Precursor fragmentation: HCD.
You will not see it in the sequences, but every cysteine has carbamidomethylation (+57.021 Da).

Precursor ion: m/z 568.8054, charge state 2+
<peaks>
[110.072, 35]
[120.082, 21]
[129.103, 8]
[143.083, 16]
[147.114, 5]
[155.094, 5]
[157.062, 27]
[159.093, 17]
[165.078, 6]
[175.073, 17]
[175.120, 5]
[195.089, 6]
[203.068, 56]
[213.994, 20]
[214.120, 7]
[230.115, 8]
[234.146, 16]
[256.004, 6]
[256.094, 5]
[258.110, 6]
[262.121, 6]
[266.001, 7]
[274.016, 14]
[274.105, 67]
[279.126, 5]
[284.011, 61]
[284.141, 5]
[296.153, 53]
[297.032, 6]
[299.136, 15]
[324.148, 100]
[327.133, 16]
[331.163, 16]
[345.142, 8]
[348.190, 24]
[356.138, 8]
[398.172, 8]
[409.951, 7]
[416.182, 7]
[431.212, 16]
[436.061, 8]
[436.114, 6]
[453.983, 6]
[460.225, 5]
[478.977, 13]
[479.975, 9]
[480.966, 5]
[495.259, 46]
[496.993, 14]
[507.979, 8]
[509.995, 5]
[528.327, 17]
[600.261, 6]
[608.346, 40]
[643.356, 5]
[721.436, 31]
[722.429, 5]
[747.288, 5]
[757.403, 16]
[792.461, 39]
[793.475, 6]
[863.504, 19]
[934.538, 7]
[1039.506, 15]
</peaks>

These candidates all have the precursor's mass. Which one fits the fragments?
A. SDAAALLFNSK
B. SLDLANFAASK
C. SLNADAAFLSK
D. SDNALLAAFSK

A; SDAAALLFNSK.

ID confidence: 0.99
Peak labels:
274.105 b3
203.068 b2
495.259 y4
608.346 y5
792.461 y7
721.436 y6
348.190 y3
120.082 Imm-F
863.504 y8
175.073 a2
234.146 y2
331.163 y3-NH3
143.083 internal AA
327.133 b4-H2O
398.172 b5-H2O
345.142 b4
129.103 y1-H2O
934.538 y9
214.120 internal AAA
416.182 b5
262.121 internal FN
258.110 internal DAA
256.094 b3-H2O
147.114 y1